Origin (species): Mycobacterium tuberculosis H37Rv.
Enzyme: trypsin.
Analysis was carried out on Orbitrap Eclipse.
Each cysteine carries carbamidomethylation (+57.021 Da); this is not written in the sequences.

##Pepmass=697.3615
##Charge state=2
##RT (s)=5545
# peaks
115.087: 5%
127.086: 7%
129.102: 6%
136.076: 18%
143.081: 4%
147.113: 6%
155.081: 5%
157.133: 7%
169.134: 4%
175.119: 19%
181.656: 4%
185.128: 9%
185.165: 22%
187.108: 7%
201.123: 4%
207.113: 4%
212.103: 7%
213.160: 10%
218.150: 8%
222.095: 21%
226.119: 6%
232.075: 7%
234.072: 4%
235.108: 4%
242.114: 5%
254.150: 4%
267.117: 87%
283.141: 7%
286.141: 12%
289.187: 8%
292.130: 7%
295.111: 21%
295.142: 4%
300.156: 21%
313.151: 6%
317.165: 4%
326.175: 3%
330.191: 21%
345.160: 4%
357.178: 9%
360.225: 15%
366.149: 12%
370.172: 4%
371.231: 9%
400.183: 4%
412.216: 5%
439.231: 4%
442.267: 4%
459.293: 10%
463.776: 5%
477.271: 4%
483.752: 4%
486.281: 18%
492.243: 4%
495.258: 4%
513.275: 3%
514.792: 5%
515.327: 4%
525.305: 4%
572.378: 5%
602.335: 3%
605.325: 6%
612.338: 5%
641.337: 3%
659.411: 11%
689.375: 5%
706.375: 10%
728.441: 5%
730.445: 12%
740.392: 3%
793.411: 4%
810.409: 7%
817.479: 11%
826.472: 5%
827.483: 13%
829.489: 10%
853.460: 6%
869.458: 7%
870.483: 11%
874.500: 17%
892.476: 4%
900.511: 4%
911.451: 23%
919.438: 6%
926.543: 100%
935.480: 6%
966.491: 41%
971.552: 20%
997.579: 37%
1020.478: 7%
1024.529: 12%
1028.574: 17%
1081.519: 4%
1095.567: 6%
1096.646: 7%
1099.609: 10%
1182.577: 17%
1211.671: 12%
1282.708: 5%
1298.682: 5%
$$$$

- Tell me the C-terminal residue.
  K, that is, lysine.

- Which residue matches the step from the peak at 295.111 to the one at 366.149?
  The gap comes to 71.038. The residue that fits is alanine (A), residue mass 71.037.

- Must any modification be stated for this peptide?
  No, there is none to report.

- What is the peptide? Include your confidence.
  MYAGPGSASLVAAAK [very high]

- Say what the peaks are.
  a2 267.117; b2 295.111; y11 971.552; y11++ 486.281; Imm-Y 136.076; y12 1028.574; y10 874.500; y4 360.225; y8 730.445; b3 366.149; y7 659.411; y9 817.479; y13 1099.609; y5 459.293; internal ASLV 371.231; y3 289.187; y2 218.150; internal AGPG 283.141; internal YAG 292.130; internal GPG 212.103; y1-H2O 129.102; internal PGSA 313.151; internal AGP 226.119; y1 147.113; y6 572.378; internal PGS 242.114; y12++ 514.792; y11-H2O++ 477.271; y2-NH3 201.123; y5-NH3 442.267; internal PGSAS 400.183

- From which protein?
  Uncharacterized PPE family protein PPE19 (PPE19, P9WI25), residues 16 to 30.

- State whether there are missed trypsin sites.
  Missed cleavages: none.

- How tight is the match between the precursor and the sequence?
  Referenced to the computed m/z of 697.3608, the error is +0.9 ppm.

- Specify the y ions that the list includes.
  y1, y2, y3, y4, y5, y6, y7, y8, y9, y10, y11, y12 and y13.